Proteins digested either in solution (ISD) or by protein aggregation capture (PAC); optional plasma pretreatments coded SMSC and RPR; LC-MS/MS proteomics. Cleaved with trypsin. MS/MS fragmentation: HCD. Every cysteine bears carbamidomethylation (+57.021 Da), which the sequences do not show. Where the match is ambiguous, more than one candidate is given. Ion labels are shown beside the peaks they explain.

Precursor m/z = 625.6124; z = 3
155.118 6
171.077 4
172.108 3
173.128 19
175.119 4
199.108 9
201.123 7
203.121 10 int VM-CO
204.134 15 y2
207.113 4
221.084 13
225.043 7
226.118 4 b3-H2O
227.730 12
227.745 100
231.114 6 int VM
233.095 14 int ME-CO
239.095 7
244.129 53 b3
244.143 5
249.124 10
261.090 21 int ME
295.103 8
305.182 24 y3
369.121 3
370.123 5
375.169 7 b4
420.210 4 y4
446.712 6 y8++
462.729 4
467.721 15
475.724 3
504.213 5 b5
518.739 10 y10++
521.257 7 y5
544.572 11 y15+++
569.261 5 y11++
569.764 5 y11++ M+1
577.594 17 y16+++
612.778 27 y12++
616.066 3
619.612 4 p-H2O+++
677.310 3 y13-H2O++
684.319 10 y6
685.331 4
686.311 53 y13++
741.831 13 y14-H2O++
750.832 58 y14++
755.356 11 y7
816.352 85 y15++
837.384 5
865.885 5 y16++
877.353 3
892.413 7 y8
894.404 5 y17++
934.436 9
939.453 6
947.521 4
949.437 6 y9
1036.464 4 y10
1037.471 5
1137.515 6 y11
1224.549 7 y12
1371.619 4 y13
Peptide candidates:
* SGVMEFSTSGHAYTDTGK (confidence 0.99)
Modifications: none
Matched intensity: 65%
Bond coverage: 16 of 17
Measured neutral mass: 1873.815 Da
Specificity: one end was not made by the enzyme